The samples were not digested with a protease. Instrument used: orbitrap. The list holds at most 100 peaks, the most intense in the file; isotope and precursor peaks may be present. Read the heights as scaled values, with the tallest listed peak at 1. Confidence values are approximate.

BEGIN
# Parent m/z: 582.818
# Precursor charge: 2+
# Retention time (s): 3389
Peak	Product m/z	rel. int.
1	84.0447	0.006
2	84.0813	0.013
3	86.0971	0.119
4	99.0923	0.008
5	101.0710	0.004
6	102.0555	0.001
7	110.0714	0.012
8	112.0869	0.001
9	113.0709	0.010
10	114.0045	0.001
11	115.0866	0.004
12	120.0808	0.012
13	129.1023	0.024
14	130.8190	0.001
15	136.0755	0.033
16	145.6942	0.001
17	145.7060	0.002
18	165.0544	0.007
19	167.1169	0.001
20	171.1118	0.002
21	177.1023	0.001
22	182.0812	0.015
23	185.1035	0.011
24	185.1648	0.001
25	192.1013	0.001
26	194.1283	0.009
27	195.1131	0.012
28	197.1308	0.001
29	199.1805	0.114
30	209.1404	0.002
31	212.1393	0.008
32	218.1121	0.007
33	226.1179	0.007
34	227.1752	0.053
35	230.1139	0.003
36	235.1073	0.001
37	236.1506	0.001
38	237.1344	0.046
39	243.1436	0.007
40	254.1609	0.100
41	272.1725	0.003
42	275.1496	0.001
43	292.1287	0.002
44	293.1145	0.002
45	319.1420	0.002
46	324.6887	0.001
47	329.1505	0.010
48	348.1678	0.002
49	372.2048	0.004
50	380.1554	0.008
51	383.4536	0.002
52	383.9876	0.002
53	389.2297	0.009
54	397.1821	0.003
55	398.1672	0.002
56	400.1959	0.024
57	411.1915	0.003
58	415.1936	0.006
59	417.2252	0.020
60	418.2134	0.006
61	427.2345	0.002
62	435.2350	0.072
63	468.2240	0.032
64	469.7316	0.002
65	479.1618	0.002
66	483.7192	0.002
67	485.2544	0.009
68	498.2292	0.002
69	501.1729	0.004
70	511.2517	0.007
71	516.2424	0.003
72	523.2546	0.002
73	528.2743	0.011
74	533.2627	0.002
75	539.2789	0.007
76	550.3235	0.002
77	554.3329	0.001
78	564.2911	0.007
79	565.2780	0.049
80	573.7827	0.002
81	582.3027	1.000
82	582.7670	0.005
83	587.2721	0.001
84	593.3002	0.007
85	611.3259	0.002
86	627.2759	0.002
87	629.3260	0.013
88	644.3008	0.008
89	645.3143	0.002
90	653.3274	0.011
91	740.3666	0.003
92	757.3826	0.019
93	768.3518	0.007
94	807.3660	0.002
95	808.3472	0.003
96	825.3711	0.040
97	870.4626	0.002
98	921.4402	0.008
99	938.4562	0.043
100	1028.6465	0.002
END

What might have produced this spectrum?
IIIGDNKTQY (prob. 99%)

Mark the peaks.
84.0447 immonium Q-NH3 | 84.0813 immonium K-NH3 | 86.0971 immonium L/I | 101.0710 immonium Q | 136.0755 immonium Y | 182.0812 y1 | 199.1805 a2 | 227.1752 b2 | 292.1287 y2-H2O | 293.1145 y2-NH3 | 411.1915 y3 | 415.1936 internal GDNK | 469.7316 y8²⁺ | 539.2789 y4 | 653.3274 y5 | 768.3518 y6 | 807.3660 y7-H2O | 808.3472 y7-NH3 | 825.3711 y7 | 938.4562 y8